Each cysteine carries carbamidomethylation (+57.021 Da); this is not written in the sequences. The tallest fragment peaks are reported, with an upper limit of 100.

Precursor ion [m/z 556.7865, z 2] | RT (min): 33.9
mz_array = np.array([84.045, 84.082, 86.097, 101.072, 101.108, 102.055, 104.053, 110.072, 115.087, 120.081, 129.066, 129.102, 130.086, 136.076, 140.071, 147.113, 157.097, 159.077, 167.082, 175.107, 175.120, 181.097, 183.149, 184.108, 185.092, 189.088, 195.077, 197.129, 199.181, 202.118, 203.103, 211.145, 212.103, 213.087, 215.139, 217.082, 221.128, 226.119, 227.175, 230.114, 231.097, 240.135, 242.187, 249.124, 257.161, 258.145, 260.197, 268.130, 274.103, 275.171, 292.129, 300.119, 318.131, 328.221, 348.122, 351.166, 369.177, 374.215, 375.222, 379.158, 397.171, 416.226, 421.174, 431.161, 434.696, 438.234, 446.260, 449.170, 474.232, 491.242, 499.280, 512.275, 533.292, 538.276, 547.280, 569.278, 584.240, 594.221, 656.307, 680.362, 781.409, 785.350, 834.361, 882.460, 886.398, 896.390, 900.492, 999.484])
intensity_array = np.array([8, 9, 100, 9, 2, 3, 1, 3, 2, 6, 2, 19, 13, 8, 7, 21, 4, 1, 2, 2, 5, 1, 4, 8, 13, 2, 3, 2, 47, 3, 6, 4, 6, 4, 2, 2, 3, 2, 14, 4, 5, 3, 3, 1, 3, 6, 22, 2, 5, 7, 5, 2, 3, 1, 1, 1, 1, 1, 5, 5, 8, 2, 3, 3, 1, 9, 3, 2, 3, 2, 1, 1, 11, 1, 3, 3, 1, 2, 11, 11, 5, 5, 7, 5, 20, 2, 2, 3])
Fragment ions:
m/z 84.045: imm(E-H2O)
m/z 84.082: imm(K-NH3)
m/z 86.097: imm(L/I)
m/z 101.072: imm(Q)
m/z 101.108: imm(K)
m/z 102.055: imm(E)
m/z 104.053: imm(M)
m/z 129.102: y1-H2O
m/z 130.086: y1-NH3
m/z 136.076: imm(Y)
m/z 147.113: y1
m/z 189.088: int ES-CO
m/z 197.129: int LT-H2O
m/z 199.181: a2
m/z 203.103: int TE-CO
m/z 213.087: int TE-H2O
m/z 215.139: int LT
m/z 217.082: int ES
m/z 227.175: b2
m/z 231.097: int TE
m/z 257.161: y2-H2O
m/z 258.145: y2-NH3
m/z 275.171: y2
m/z 292.129: int YQ
m/z 300.119: int TES-H2O
m/z 318.131: int TES
m/z 328.221: b3
m/z 348.122: int ESM
m/z 434.696: y7-H2O²⁺
m/z 438.234: y3
m/z 449.170: int TESM
m/z 491.242: y8-H2O²⁺
m/z 569.278: y4
m/z 656.307: y5
m/z 785.350: y6
m/z 886.398: y7
m/z 999.484: y8
Candidate: LLTESMYQK
Confidence in the match: 99%
Not ruled out: -
Mods: none; Chemical formula: C49H81N11O16S; Error: +0.1 ppm; Explained intensity: 63%; Cleavages seen: 8 of 8; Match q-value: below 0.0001; Protein's organism: Myxococcus xanthus; Neutral mass: 1111.558 Da

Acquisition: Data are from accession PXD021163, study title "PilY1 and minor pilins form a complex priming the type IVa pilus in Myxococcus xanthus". Sample organism: Myxococcus xanthus DK 1622. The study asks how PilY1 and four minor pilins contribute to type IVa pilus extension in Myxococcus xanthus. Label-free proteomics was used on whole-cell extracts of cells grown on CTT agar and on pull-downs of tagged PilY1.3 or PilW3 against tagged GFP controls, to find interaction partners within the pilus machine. The sample: strain: DK1622 derivative. The proteins underwent trypsin digestion. Acquisition was done on Q Exactive.